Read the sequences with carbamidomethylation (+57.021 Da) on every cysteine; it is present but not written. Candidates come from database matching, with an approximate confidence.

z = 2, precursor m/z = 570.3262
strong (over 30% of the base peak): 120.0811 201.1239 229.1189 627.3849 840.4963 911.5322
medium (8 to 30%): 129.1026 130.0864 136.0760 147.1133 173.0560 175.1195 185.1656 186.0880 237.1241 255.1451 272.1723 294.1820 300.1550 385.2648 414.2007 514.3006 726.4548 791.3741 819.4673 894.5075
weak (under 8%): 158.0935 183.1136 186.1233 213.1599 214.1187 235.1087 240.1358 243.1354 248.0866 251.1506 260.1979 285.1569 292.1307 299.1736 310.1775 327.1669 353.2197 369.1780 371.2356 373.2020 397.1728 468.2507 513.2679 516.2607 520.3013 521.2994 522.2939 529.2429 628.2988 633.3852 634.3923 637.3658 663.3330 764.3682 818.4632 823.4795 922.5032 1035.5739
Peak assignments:
- y1, 175.12
- y2, 272.17
- y4, 514.30
- y5, 627.38
- y6, 726.45
- y7, 840.50
- y8, 911.53
- b2, 229.12
- b3, 300.16
- b4, 414.20
- b5, 513.27
- y1-NH3, 158.09
- y2-NH3, 255.15
- y8-NH3, 894.51
- b4-NH3, 397.17
- a2, 201.12
- internal VL-CO, 185.17
- internal AN, 186.09
- internal NV-CO, 186.12
- internal VL, 213.16
- internal NV, 214.12
- internal LE, 243.14
- internal ANV, 285.16
- internal LAN, 299.17
Assignment: DLANVLEIPR (secure)
Calculated monoisotopic mass: 1138.6346 Da; Mass error: +2.8 ppm; Share of listed intensity explained: 58%; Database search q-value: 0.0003; Protein match: Testin (101739510, A0A8R2APU5); Protein positions: 573-582; Organism: Bombyx mori

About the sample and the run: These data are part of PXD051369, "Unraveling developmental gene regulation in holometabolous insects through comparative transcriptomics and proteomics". Organism: Bombyx mori. The sample: material: whole animal; time: pupa, day 3 post-pupation; stage: pupa. The enzyme used for digestion was trypsin. Spectra from Orbitrap Exploris 480, fragmentation method HCD.